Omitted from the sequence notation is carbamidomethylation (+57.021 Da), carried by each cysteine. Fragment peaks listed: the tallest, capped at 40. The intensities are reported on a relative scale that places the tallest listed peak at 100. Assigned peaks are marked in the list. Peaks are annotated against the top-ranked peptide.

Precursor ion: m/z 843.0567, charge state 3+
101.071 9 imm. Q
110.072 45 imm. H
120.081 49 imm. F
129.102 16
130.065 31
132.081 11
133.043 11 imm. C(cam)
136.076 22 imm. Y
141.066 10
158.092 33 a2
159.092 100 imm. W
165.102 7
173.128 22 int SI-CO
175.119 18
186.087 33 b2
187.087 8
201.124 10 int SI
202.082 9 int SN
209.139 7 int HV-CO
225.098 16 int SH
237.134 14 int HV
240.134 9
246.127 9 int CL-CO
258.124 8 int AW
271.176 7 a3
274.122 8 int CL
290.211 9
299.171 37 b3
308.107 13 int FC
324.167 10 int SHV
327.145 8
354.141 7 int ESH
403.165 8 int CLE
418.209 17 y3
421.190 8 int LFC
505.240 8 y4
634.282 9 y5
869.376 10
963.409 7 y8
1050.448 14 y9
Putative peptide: NALFCLETAWASISNSQESHVY
Conf.: strong
Other contenders: nothing close
Mods: only the fixed ones
Molecular formula: C111H163N29O37S
Monoisotopic mass: 2526.1485 Da
Precursor error: -0.1 ppm
Matched intensity: 80%
Bonds covered: 7 of 21
Termini: one end was not made by the enzyme
Order not fixed by the main ion series: N1-A2, F4-I13, N15-Q17, H20-Y22

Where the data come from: Species of origin: Rattus norvegicus. The study defines the protein composition of scent marks deposited by female rats and compares it with voided urine and clitoral gland extracts to identify the tissue origin of scent proteins. Samples come from Brown Norway and Wistar Han laboratory females and from wild-caught females, and were analysed by label-free quantitative proteomics. Experimental condition: method: nanoLC-MS/MS, data-dependent acquisition, label-free. Enzyme used for proteolysis: trypsin.